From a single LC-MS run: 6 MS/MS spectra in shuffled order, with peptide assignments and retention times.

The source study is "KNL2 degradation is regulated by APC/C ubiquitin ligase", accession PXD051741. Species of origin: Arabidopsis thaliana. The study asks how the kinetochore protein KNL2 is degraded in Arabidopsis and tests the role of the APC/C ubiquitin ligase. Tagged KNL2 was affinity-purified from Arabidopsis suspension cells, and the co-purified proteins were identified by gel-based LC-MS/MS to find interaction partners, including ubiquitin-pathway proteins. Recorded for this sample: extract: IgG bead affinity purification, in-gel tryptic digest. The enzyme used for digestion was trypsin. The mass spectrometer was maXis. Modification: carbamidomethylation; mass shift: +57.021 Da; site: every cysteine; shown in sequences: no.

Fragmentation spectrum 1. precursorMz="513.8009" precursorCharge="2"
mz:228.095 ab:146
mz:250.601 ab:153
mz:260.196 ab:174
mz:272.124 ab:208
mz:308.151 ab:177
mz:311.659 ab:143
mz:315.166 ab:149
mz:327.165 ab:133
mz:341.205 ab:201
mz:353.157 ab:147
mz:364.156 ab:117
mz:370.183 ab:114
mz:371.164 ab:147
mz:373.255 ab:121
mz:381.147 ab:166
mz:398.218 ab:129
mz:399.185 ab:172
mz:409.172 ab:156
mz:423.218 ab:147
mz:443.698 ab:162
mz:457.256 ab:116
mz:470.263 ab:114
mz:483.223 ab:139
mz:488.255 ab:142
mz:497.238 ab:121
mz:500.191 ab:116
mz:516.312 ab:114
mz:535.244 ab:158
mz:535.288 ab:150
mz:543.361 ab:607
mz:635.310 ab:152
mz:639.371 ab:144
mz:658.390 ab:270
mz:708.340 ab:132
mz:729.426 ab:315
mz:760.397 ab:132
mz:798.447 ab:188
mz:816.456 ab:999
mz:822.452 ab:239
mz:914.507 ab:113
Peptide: LPSADAVVVR (almost certain, 99%)
Explained peaks: 816.456 y8 | 543.361 y5 | 729.426 y7 | 658.390 y6 | 798.447 y8-18 | 373.255 y3 | 457.256 y9^2
RT: 33.2 min

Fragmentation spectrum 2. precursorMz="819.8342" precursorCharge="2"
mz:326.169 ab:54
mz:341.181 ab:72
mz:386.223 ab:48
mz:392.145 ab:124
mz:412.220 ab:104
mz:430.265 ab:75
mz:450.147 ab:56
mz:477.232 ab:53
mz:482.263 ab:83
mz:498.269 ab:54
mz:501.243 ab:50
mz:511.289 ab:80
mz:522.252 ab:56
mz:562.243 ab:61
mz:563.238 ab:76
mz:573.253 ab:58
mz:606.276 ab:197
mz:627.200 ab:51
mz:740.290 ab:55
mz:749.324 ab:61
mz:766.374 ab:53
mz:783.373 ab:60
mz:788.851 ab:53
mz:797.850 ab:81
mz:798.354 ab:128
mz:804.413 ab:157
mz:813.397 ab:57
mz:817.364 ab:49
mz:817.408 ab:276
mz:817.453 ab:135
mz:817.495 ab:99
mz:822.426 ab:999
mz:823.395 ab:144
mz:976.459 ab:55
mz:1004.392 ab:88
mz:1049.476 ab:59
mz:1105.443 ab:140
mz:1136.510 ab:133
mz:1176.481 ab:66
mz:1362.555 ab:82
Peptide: FEDAATTYLCCCK (almost certain, 99%)
Explained peaks: 1105.443 y8 | 392.145 b3 | 1004.392 y7 | 1362.555 y11 | 1176.481 y9 | 450.147 y3-17 | 740.290 y5 | 627.200 y4
RT: 40.6 min

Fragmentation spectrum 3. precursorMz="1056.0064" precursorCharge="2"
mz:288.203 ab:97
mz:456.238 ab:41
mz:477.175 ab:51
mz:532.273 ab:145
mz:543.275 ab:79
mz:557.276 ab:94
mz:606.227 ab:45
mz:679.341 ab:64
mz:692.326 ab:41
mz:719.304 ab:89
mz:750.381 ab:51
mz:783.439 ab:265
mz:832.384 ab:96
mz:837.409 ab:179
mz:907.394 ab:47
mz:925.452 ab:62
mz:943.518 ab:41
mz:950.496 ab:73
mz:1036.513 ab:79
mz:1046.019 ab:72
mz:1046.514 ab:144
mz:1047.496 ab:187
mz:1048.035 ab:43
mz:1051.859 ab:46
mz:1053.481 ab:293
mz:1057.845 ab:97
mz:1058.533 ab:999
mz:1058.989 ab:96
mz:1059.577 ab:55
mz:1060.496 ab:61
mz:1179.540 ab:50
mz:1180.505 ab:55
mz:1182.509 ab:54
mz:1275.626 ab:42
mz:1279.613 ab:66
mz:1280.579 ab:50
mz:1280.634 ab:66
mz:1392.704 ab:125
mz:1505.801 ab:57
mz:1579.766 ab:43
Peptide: GGM[+15.9949]SQEIIQNSLSAFEDIR (almost certain, 99%)
Explained peaks: 1047.496 prec-17^2 | 837.409 y7 | 532.273 y4 | 1392.704 y12 | 288.203 y2 | 832.384 b8 | 719.304 b7 | 950.496 y8 | 1279.613 y11 | 679.341 y5 | 925.452 y16^2 | 1505.801 y13 | 750.381 y6 | 477.175 b5 | 606.227 b6 | 1579.766 b15
RT: 60.7 min

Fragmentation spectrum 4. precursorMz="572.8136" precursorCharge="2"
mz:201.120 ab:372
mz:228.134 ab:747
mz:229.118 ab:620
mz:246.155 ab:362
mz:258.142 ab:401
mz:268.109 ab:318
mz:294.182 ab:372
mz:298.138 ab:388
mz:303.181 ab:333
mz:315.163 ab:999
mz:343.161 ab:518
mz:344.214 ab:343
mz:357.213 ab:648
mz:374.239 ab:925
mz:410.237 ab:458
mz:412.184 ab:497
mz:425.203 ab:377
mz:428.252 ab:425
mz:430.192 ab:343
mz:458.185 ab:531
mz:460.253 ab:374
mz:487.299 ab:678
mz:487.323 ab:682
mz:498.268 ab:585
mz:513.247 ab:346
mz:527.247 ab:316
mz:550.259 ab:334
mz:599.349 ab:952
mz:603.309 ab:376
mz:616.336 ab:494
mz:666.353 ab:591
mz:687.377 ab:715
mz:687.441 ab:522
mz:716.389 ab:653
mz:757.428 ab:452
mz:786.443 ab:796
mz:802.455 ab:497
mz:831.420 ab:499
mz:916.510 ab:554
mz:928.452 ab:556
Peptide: DINDISLNLK (almost certain, 99%)
Explained peaks: 315.163 a3 | 374.239 y3 | 487.323 y4 | 357.213 y3-17 | 229.118 b2 | 916.510 y8 | 458.185 b4 | 687.441 y6 | 343.161 b3 | 802.455 y7 | 428.252 internal-ISLN | 201.120 a2 | 430.192 a4
RT: 49.6 min

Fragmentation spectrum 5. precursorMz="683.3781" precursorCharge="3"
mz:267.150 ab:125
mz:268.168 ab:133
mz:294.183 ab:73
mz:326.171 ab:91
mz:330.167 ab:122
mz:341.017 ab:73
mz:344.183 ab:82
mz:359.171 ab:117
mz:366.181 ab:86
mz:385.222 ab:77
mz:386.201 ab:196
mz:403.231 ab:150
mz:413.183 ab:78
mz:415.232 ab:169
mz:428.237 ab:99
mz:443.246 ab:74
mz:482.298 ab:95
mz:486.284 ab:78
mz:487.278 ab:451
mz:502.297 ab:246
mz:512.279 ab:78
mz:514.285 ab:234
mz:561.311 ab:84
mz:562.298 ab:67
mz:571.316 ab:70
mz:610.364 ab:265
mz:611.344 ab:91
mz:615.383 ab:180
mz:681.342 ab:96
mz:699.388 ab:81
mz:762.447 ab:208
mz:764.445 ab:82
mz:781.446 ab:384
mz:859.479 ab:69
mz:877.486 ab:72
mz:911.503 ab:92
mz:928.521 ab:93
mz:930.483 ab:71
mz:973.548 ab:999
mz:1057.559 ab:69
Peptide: ITEVAPVAFFPNFLVQQK (almost certain, 99%)
Explained peaks: 973.548 y8 | 487.278 y8^2 | 781.446 b8 | 502.297 y4 | 514.285 b5 | 762.447 y6 | 386.201 y3-17 | 615.383 y5 | 415.232 internal-PVAF | 403.231 y3 | 268.168 internal-VAP | 330.167 internal-TEV | 359.171 internal-FPN | 928.521 b9 | 326.171 b3-18 | 611.344 b6 | 366.181 internal-AFF | 344.183 b3 | 385.222 y3-18 | 443.246 b4 | 859.479 y7-17 | 1057.559 b10-18
RT: 71.2 min

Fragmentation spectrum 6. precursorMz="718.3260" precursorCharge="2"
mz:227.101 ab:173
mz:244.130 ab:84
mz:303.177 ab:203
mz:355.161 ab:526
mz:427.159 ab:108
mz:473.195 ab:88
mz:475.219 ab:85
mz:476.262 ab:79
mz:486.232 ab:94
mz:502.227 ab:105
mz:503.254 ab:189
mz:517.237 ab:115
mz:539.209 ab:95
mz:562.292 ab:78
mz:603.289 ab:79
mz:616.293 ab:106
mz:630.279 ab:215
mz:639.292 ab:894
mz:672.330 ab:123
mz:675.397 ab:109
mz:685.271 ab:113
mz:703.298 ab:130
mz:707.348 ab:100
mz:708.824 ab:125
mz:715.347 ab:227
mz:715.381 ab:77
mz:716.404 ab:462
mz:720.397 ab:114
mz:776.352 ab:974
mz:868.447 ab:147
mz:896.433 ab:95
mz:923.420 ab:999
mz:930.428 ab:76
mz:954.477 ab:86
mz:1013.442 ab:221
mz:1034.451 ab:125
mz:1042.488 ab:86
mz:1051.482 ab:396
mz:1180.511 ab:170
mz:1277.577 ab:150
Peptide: SAPEQFGSEAEAGR (almost certain, 99%)
Explained peaks: 923.420 y9 | 776.352 y8 | 639.292 y12^2 | 355.161 internal-PEQ | 1051.482 y10 | 630.279 y12-18^2 | 303.177 y3 | 503.254 y5 | 227.101 internal-PE | 1180.511 y11 | 1277.577 y12 | 1034.451 y10-17 | 517.237 y10-18^2 | 502.227 internal-PEQF | 486.232 y5-17
RT: 25.7 min